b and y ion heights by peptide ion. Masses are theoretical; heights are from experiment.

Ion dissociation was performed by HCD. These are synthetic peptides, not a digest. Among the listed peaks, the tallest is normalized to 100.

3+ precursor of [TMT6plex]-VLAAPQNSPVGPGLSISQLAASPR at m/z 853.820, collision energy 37
1549.870  18 y16
1452.817  5 y15
1353.749  26 y14
1296.727  29 y13
1263.726  6 b11
1206.704  6 b10
1142.653  8 y11
1029.569  43 y10
1010.583  21 b8
942.537  14 y9
923.551  12 b7
829.453  30 y8
809.508  16 b6
775.438  6 y16 2+
742.421  8 y7
677.378  5 y14 2+
648.867  6 y13 2+
614.362  8 y6
584.397  100 b4
513.360  35 b3
501.278  12 y5
442.323  14 b2
430.241  6 y4
359.204  14 y3
329.239  19 b1
272.172  11 y2
175.119  14 y1

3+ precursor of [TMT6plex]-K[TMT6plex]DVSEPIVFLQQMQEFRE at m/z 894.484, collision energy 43
1664.846  2 y13
1454.710  5 y11
1355.641  9 y10
1227.735  4 b7
1208.573  8 y9
1114.651  3 b6
1095.489  10 y8
1017.598  13 b5
967.430  8 y7
888.555  7 b4
839.372  10 y6
801.523  5 b3
737.440  2 b9 2+
708.331  5 y5
702.455  17 b2
663.905  16 b8 2+
614.371  43 b7 2+
587.428  5 b1
580.273  3 y4
557.829  100 b6 2+
509.303  53 b5 2+
451.230  16 y3
444.781  19 b4 2+
401.265  12 b3 2+
351.731  61 b2 2+
304.162  3 y2
294.218  1 b1 2+

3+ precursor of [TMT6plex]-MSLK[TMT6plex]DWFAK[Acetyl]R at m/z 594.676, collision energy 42
1221.694  2 y7
1033.612  2 b5
864.436  10 y6
804.455  12 b9 2+
749.409  64 y5
719.402  11 b8 2+
711.409  13 y9 2+
683.883  22 b7 2+
667.893  5 y8 2+
611.351  8 y7 2+
610.349  28 b6 2+
563.330  12 y4
561.327  7 b3
517.309  100 b5 2+
459.796  7 b4 2+
448.243  14 b2
416.262  11 y3
361.211  17 b1
345.224  6 y2
175.119  53 y1

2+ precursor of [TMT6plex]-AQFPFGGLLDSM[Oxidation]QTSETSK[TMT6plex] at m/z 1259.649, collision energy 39
1362.725  2 b11
1358.631  1 y10
1275.693  11 b10
1243.604  2 y9
1160.667  5 b9
1047.583  10 b8
1009.536  6 y7
971.985  1 y16 2+
934.498  11 b7
881.478  13 y6
877.477  7 b6
820.456  10 b5
780.430  17 y5
693.398  9 y4
673.387  5 b4
576.334  67 b3
564.355  24 y3
463.308  24 y2
429.266  100 b2
376.276  24 y1
301.207  38 b1

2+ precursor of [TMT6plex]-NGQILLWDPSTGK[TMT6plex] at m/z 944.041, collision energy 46
868.545  3 b6
833.457  2 y6
755.461  18 b5
718.430  29 y5
642.377  36 b4
621.377  6 y4
534.345  10 y3
529.293  100 b3
433.297  14 y2
401.235  32 b2
376.276  10 y1
344.213  24 b1

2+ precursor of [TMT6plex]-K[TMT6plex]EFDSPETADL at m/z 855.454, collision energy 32
1392.741  2 b8
1291.693  7 b7
1065.598  18 b5
978.566  40 b4
863.539  4 b3
789.906  100 b10 2+
732.393  31 b9 2+
716.471  7 b2
696.874  73 b8 2+
646.350  89 b7 2+
645.309  9 y6
587.428  22 b1
581.829  11 b6 2+
533.303  47 b5 2+
419.214  4 y4
247.129  18 y2
132.102  5 y1